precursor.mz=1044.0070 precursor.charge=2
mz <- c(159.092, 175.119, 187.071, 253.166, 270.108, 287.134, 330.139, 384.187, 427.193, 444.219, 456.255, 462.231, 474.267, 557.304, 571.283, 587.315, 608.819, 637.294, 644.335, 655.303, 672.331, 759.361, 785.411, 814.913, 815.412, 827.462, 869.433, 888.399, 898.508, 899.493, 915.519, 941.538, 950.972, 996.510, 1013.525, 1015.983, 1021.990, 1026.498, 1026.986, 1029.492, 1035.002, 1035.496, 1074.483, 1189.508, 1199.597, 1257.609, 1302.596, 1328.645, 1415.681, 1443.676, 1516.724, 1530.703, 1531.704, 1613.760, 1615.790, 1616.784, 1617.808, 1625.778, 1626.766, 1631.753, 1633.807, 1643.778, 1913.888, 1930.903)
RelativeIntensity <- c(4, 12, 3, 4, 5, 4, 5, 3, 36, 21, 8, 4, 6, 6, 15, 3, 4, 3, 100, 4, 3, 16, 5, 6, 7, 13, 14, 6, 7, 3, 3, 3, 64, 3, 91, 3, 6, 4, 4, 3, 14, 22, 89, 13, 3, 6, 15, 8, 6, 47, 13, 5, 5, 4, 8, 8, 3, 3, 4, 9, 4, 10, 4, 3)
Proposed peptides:
  GELRDTILDWEDSLPD(cam)R | 0.75
Measured neutral mass: 2085.999 Da
Explained peaks:
- 159.092: immonium W
- 175.119: y1
- 187.071: b2
- 270.108: PD(cam) internal
- 330.139: y2-NH3
- 427.193: y3-NH3
- 444.219: y3
- 456.255: b4
- 557.304: y4
- 571.283: b5
- 644.335: y5
- 655.303: b6-NH3
- 672.331: b6
- 759.361: y6
- 785.411: b7
- 888.399: y7
- 950.972: y15++
- 1013.525: b9
- 1035.002: prec-H2O++
- 1035.496: prec-NH3++
- 1074.483: y8
- 1189.508: y9
- 1199.597: b10
- 1302.596: y10
- 1328.645: b11
- 1415.681: y11
- 1443.676: b12
- 1516.724: y12
- 1530.703: b13
- 1531.704: b13 isotope
- 1615.790: a14
- 1616.784: a14 isotope
- 1625.778: b14-H2O
- 1626.766: b14-NH3
- 1631.753: y13
- 1643.778: b14

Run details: This one is from Homo sapiens. The digestion used trypsin. Instrument = Q Exactive HF; fragmentation = HCD.